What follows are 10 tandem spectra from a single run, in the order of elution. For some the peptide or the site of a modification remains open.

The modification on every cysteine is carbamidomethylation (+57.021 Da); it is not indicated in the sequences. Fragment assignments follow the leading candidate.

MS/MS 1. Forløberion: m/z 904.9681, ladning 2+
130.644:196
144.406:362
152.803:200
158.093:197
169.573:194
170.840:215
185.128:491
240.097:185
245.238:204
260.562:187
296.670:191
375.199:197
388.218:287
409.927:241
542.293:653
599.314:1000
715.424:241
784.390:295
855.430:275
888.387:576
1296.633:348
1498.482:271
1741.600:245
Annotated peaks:
388.218  y4
542.293  y6 +PG
599.314  y7 +G
784.390  y9 +GQ
855.430  y10 +A
1296.633  y14
185.128  b2 +LA
Proposed sequence: LALSQAQQNAGQGPGPSGK
Estimated confidence: 0.90
Theoretical neutral mass: 1807.9177 Da
Error: +2.2 ppm

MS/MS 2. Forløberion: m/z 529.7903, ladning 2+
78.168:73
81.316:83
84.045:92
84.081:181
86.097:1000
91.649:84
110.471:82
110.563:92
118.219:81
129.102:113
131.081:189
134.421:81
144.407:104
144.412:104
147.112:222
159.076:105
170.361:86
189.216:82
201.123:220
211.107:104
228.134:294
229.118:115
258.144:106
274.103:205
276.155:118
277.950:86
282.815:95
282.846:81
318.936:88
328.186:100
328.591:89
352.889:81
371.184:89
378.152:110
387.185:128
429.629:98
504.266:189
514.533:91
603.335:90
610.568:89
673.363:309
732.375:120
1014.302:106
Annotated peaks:
147.112  y1 +K
276.155  y2 +E
504.266  y4 +VE
603.335  y5 +V
732.375  y6 +E
228.134  b2 +LN
129.102  y1-H2O
258.144  y2-H2O
387.185  y3-H2O
211.107  b2-NH3
328.186  internal VEV
84.045  imm E-H2O
84.081  imm K-NH3
86.097  imm L/I
Proposed sequence: LNVEVVEEK
Estimated confidence: 0.99
Theoretical neutral mass: 1057.5655 Da
Error: +0.5 ppm

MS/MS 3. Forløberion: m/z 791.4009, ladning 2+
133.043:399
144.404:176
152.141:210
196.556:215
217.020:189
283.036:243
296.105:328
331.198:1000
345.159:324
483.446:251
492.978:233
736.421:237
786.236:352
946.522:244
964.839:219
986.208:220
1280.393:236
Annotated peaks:
331.198  y3 +PSK
946.522  y9
345.159  b3 +ALC
133.043  imm C(cam)
Proposed sequence: ALCYQLSTSQVPSK
Estimated confidence: 0.60

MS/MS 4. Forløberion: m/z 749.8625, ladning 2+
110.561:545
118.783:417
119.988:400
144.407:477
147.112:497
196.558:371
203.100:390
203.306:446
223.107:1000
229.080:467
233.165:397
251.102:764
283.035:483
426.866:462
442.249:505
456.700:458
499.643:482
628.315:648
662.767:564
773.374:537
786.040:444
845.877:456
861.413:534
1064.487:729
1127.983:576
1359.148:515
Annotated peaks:
147.112  y1 +K
773.374  y7
1064.487  y10 +GFS
251.102  b2 +SY
223.107  a2
Proposed sequence: SYLAGFSPSQADQK
Estimated confidence: 0.90
Theoretical neutral mass: 1497.7100 Da
Error: +0.3 ppm

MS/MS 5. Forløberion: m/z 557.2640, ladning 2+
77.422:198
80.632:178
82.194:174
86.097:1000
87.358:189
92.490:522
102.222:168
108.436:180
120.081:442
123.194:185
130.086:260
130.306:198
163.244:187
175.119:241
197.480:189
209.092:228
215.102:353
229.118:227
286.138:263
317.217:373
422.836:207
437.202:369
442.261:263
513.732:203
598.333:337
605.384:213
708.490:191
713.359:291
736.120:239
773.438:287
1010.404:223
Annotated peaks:
175.119  y1 +R
598.333  y4 +FLY
713.359  y5 +D
215.102  b2 +VD
286.138  b3 +A
86.097  imm L/I
120.081  imm F
Proposed sequence: VDADDFLYR
Estimated confidence: 0.99
Theoretical neutral mass: 1112.5138 Da
Error: -0.4 ppm

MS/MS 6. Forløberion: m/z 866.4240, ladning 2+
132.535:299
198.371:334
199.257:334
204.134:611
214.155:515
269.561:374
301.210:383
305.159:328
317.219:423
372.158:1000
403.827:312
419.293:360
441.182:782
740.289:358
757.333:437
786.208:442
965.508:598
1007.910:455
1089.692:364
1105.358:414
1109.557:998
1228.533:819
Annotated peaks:
204.134  y2 +GK
317.219  y3 +L
965.508  y10
1109.557  y12 +GS
372.158  b3-NH3
214.155  a2
Proposed sequence: QIM(+15.99)SFGSGYGGNSLLGK
Estimated confidence: 0.90
Theoretical neutral mass: 1730.8298 Da
Error: +2.1 ppm

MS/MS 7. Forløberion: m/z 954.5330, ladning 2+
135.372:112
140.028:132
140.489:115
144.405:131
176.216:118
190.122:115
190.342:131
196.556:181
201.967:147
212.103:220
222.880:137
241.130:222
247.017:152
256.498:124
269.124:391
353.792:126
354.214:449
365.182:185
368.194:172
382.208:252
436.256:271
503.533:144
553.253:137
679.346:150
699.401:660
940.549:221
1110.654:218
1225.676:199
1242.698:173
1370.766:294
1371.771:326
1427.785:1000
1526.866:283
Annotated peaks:
699.401  y7
940.549  y9 +LQ
1110.654  y11 +GL
1370.766  y13 +PY
1427.785  y14 +G
1526.866  y15 +V
269.124  b3 +GPN
382.208  b4 +I
365.182  b4-NH3
241.130  a3
354.214  a4
212.103  internal PN
1371.771  y13 13C
Proposed sequence: GPNIVGPYGLLQPIADGVK
Estimated confidence: 0.90
Theoretical neutral mass: 1907.0516 Da
Error: -0.1 ppm

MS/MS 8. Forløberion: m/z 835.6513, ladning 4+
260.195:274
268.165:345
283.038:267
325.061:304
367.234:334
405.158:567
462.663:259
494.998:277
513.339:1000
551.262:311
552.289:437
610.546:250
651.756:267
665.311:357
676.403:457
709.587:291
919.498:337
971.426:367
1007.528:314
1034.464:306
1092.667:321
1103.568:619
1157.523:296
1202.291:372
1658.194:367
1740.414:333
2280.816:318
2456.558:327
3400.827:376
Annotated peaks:
513.339  y5
676.403  y6 +Y
1103.568  y10
552.289  y10²⁺
405.158  b3 +FPC
665.311  b5 +FL
268.165  internal GLP
367.234  internal PGLV
Proposed sequence: FPCFLLTEGEESNEHIYGLPSNEYPGLVK
Estimated confidence: 0.60

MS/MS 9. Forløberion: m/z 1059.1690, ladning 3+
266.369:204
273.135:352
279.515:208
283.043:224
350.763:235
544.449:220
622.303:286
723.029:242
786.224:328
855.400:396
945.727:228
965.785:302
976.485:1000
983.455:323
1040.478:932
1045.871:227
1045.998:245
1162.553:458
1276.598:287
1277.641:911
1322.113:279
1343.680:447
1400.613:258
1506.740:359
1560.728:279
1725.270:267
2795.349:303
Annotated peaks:
855.400  y7
983.455  y9 +GA
1040.478  y10 +G
1343.680  b12
1506.740  b13 +Y
976.485  y10-CH4SO
1162.553  y11-CH4SO
1276.598  b23-NH3²⁺
Proposed sequence: ISPFVSHNFSNLYSLENWGGATFDVAM(+15.99)R
Estimated confidence: 0.60

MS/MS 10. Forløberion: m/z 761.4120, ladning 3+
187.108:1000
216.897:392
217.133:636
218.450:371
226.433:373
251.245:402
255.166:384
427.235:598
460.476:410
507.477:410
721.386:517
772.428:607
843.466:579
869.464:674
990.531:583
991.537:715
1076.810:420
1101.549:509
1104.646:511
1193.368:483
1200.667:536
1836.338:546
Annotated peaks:
843.466  y8
990.531  y9 +F
1200.667  y11 +PL
772.428  b7
187.108  a2
991.537  y9 13C
Proposed sequence: DVPFSIIYFPLFANLNNLGK
Estimated confidence: 0.60

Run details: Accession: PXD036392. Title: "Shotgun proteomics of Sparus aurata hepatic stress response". Biological source: Sparus aurata. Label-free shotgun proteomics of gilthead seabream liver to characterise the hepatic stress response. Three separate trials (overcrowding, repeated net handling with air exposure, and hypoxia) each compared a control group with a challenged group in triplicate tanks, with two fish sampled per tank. Experimental condition: material: liver; trial: net handling; time: 45 days. Digest: trypsin. The measurements were made on Q Exactive.